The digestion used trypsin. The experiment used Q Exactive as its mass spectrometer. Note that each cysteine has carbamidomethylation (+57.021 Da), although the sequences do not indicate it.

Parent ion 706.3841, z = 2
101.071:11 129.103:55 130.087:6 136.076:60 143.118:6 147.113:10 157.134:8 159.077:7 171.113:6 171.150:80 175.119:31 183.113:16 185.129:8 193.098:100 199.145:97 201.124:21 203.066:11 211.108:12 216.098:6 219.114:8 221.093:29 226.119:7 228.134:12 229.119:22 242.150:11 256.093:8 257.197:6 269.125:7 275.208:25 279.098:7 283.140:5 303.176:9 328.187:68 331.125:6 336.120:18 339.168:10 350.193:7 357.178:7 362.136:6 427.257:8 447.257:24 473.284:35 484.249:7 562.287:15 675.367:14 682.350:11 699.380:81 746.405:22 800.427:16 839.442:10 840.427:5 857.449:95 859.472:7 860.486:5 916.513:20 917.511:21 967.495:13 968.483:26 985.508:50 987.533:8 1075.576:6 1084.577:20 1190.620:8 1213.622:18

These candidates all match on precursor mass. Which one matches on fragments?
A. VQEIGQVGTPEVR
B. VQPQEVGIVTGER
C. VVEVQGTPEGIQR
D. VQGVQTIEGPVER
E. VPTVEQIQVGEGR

Candidate C. Matching the b and y ions to the spectrum gives 3 for A, 2 for B, 13 for C, 2 for D and 1 for E.

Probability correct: 99%
Peaks accounted for:
| m/z | ion |
|---|---|
| 101.071 | imm Q |
| 143.118 | int. GI-CO |
| 159.077 | int. GT |
| 171.113 | int. GI |
| 171.150 | a2 |
| 175.119 | y1 |
| 199.145 | b2 |
| 201.124 | int. VE-CO |
| 211.108 | int. VE-H2O |
| 228.134 | int. VQ |
| 229.119 | int. VE |
| 242.150 | int. IQ |
| 303.176 | y2 |
| 328.187 | b3 |
| 339.168 | int. EVQ-H2O |
| 350.193 | y6²⁺ |
| 357.178 | int. EVQ |
| 427.257 | b4 |
| 473.284 | y4 |
| 484.249 | y9-H2O²⁺ |
| 682.350 | y6-NH3 |
| 699.380 | y6 |
| 800.427 | y7 |
| 839.442 | y8-H2O |
| 840.427 | y8-NH3 |
| 857.449 | y8 |
| 967.495 | y9-H2O |
| 968.483 | y9-NH3 |
| 985.508 | y9 |
| 1084.577 | y10 |
| 1213.622 | y11 |